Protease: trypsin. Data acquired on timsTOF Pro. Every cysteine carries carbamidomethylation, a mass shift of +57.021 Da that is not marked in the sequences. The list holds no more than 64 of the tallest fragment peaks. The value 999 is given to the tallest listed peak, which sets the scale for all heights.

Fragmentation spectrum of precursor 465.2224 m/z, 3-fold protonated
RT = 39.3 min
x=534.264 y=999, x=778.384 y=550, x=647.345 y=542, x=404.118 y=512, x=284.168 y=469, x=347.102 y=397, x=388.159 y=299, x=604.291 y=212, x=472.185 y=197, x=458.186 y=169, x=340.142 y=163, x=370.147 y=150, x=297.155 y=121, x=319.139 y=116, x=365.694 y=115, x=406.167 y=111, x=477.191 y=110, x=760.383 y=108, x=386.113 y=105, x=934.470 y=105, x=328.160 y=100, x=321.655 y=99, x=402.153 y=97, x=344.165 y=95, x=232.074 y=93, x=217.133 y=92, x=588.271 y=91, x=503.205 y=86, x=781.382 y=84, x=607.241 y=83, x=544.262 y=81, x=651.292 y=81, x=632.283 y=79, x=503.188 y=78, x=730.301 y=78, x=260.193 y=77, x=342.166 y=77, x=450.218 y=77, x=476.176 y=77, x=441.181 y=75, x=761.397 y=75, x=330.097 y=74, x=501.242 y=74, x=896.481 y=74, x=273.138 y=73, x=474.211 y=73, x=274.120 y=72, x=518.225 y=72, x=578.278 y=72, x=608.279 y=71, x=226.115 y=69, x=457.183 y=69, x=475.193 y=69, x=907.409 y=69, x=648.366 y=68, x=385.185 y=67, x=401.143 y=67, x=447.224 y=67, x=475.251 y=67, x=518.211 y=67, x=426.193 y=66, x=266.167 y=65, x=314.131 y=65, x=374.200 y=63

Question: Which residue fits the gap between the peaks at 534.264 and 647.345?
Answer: Peak-to-peak difference 113.081; matches leucine or isoleucine (L/I), residue mass 113.084.

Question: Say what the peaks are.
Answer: 274.12 = b2, 284.17 = y2, 370.15 = internal-SYH-H2O, 388.16 = internal-SYH, 404.12 = internal-CADG, 501.24 = internal-LSYH, 534.26 = y4, 647.35 = y5, 778.38 = y6, 934.47 = y8

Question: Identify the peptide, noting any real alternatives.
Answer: ICADGVMLSYHK
Probability correct: 99%

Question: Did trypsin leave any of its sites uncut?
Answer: There are none.

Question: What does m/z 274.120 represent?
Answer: The identity of the m/z 274.120 peak is b2: the first 2 residues (IC), charge 1+.

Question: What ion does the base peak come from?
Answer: m/z 534.264: y4, the last 4 residues (SYHK), charge 1+.

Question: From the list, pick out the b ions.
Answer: b2.